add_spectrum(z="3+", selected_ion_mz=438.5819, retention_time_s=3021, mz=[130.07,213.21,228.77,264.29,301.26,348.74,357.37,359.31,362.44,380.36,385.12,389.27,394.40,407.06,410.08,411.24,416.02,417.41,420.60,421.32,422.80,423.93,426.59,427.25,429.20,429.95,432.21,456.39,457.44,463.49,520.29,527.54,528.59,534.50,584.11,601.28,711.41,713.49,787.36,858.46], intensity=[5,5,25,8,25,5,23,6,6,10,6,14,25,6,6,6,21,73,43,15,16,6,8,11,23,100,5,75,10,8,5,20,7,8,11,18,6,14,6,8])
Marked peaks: 359.31 = y3 +IVK; 456.39 = y4 +P; 228.77 = y4++; 527.54 = y5 +A; 264.29 = y5++; 713.49 = y6 +W; 357.37 = y6++; 463.49 = y8++ +PD; 584.11 = y10++ +KI; 389.27 = b3 +M(ox)KI; 601.28 = b5 +PD; 301.26 = b5++; 787.36 = b6 +W; 394.40 = b6++; 858.46 = b7 +A; 429.95 = b7++; 420.60 = b7-H2O++; 457.44 = y4 isotope; 528.59 = y5 isotope
Match: M(ox)KIPDWAPIVK 0.99
PTMs: oxidation on M1
Formula: C62H100N14O15S
Monoisotopic mass: 1312.7213 Da
Mass error: +1.9 ppm
Intensity explained: 64%
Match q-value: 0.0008
Measured neutral mass: 1312.724 Da
Order not shown by the fragments: K2-I3, P4-D5, I9-K11

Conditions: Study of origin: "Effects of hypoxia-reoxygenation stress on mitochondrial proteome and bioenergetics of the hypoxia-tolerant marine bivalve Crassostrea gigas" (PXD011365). The material is from Magallana gigas. The sample: material: gill mitochondria. Digestion enzyme: trypsin. How were the ions fragmented? By CID. MS2 resolution: low (0.5 m/z tolerance).